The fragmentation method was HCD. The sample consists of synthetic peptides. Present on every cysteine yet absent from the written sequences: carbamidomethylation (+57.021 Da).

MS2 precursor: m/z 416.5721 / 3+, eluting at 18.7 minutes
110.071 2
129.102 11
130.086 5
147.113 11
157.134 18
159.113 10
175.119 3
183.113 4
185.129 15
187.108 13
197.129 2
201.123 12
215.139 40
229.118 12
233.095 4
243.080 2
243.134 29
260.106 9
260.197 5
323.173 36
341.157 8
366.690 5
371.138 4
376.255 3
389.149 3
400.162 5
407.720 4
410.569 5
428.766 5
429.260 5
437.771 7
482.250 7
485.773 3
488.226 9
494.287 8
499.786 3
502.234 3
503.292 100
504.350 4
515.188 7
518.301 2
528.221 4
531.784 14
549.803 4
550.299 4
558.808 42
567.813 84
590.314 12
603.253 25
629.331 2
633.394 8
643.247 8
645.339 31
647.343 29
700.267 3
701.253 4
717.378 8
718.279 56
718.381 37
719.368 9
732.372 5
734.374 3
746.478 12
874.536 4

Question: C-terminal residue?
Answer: Lysine, i.e. K.

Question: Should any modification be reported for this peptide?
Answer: Negative.

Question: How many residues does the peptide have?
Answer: 10 amino acid residues.

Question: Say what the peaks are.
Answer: y1 = 147.113, y3 = 376.255, y4 = 504.350, y5 = 633.394, y6 = 746.478, y7 = 874.536, y7(2+) = 437.771, y8(2+) = 503.292, y9(2+) = 567.813, b2 = 243.134, b4 = 502.234, y1-H2O = 129.102, y1-NH3 = 130.086, y7-H2O(2+) = 428.766, y7-NH3(2+) = 429.260, y8-H2O(2+) = 494.287, y9-H2O(2+) = 558.808, a2 = 215.139, parent-H2O(3+) = 410.569, internal MQ = 260.106, internal EMQ-H2O = 371.138, internal EMQ = 389.149

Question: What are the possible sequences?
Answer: LEMQIEKTKK, probability 99%

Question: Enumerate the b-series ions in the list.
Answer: b2 and b4.

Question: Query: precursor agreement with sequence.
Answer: Theoretical m/z = 416.5724, thus error = -0.8 ppm.

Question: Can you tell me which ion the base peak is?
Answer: m/z 503.292 is y8(2+): the last 8 residues (MQIEKTKK), charge 2+.

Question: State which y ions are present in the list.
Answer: y1, y3, y4, y5, y6, y7, y8 and y9.